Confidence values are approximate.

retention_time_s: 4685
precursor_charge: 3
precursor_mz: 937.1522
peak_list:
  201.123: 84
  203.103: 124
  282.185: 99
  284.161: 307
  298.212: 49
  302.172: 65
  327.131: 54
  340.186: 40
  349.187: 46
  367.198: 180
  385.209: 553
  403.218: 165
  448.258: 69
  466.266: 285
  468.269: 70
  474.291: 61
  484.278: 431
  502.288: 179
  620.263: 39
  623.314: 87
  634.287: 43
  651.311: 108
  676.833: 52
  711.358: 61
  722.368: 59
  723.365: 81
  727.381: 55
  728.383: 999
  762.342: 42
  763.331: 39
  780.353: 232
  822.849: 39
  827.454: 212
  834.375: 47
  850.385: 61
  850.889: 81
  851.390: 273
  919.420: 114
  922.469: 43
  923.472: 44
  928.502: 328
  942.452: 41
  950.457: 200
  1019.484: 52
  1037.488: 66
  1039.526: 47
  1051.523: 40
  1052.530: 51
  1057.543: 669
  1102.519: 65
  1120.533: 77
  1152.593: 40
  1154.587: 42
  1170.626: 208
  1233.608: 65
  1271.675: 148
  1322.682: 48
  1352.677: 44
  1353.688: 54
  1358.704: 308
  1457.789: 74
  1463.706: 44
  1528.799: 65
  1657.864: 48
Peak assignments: 728.383 -> y5 | 1057.543 -> y8 | 385.209 -> b4-H2O | 484.278 -> b5-H2O | 928.502 -> y7 | 1358.704 -> y11 | 284.161 -> b3-H2O | 827.454 -> y6 | 1170.626 -> y9 | 502.288 -> b5 | 403.218 -> b4 | 1271.675 -> y10 | 203.103 -> b2 | 282.185 -> y2 | 201.123 -> TV internal | 1457.789 -> y12 | 468.269 -> y3 | 302.172 -> b3 | 1528.799 -> y13 | 711.358 -> y5-NH3 | 474.291 -> a5 | 327.131 -> PND internal | 1353.688 -> b14 iso1 | 1657.864 -> y14 | 1039.526 -> y8-H2O | 1352.677 -> b14 | 1154.587 -> y21^2+ | 942.452 -> b10 | 340.186 -> PIE internal | 1152.593 -> b12
Best match: TTVTVPNDGGPIEAVSTIETVPYWTR(+6.02)
Posterior probability: 99%
PTMs: a heavy SILAC label on R26; Chemical formula: C119[13C]6H195N31O42; Theoretical neutral mass: 2808.4277 Da; Intensity explained: 66%; Bond coverage: 17 of 25; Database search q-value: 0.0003; Taxon: Homo sapiens; Neutral mass: 2808.435 Da; Order not shown by the fragments: P6-G10, P11-I12, P22-Y23, T25-R26

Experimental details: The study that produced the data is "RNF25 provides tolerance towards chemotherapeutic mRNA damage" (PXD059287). The sample was prepared from Homo sapiens. The peptides come from proteins digested with trypsin. The measurements used Q Exactive Plus as the mass spectrometer and HCD for fragmentation.